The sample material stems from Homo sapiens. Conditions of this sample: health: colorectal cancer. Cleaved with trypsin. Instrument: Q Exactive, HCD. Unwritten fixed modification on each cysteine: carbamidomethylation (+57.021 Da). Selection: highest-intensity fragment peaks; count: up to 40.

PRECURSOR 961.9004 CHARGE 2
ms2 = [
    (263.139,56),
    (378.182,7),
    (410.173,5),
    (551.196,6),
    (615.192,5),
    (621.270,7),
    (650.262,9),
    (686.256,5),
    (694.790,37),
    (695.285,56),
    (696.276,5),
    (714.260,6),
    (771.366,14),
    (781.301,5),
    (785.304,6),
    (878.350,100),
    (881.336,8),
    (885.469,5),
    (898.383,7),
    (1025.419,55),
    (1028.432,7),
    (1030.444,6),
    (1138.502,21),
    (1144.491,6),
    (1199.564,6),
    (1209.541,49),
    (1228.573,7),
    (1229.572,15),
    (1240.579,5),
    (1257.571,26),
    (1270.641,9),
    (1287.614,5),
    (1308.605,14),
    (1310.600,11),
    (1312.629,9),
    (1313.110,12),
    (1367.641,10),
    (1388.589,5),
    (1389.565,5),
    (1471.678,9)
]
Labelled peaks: 378.182 y3 +CAK, 621.270 y5 +NE, 781.301 y6 +C, 878.350 y7 +P, 1025.419 y8 +F, 1138.502 y9 +L, 1209.541 y10 +A, 1308.605 y11 +V, 1471.678 y12 +Y, 615.192 b5, 714.260 b6 +V, 785.304 b7 +A, 898.383 b8 +L, 551.196 b5-CH4SO, 650.262 b6-CH4SO, 263.139 int YV, 410.173 int M[Oxidation]YV
Peptide: GCSM[Oxidation]YVALFPCNECAK
Assignment confidence: high
Mods: oxidation on M4 | Theoretical neutral mass: 1921.7831 Da | Error: +1.6 ppm | Matched intensity: 57% | Taxon: Homo sapiens | Neutral mass: 1921.786 Da